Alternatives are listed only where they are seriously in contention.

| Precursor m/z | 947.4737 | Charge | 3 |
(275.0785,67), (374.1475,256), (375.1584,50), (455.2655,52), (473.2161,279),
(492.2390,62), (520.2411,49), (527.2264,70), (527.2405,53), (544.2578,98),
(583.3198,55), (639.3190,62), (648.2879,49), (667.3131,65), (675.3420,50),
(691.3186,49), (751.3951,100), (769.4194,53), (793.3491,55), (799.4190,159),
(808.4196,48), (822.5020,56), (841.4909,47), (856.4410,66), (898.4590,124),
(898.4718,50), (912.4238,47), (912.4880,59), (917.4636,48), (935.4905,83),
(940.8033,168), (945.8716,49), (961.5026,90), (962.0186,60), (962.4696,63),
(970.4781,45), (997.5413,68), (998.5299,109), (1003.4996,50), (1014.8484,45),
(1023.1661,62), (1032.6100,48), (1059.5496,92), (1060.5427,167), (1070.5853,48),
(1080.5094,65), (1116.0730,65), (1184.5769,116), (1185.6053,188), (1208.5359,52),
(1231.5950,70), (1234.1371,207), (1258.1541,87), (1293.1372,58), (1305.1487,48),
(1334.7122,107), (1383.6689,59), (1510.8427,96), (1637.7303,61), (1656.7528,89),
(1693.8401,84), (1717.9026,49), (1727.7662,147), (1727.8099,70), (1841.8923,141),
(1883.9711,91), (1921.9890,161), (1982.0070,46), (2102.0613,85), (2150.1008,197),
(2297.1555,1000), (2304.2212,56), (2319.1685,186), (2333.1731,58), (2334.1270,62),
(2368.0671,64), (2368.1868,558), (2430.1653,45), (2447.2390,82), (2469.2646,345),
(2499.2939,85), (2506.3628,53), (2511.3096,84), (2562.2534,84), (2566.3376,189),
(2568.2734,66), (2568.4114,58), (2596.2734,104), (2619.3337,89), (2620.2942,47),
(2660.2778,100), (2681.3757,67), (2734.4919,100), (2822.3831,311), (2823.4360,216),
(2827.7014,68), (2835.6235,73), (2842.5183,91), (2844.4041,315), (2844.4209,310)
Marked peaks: 275.0785 (b2); 374.1475 (b3); 473.2161 (b4); 527.2264 (b5-NH3); 544.2578 (b5); 691.3186 (b6); 961.5026 (y18++); 1184.5769 (y22++); 1234.1371 (y23++); 1334.7122 (y13); 1693.8401 (y16); 1921.9890 (y18); 2150.1008 (y20); 2297.1555 (y21); 2368.1868 (y22); 2566.3376 (y24)
Peptide call: C(+57.02)NVVAFDIVELMDSPMAKPSAFLASK 0.90
Modifications: carbamidomethylation on C1; Calculated monoisotopic mass: 2839.3958 Da; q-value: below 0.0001; From protein: Agmatinase (speB, A0A3M7LBE3); Protein's organism: Chryseobacterium nematophagum; Order not fixed by the main ion series: C1-N2, D7-I8, V9-E10, L11-D13, S14-K26

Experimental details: The sample comes from Chryseobacterium nematophagum. Enzyme used for proteolysis: trypsin. Instrument for these spectra: timsTOF HT.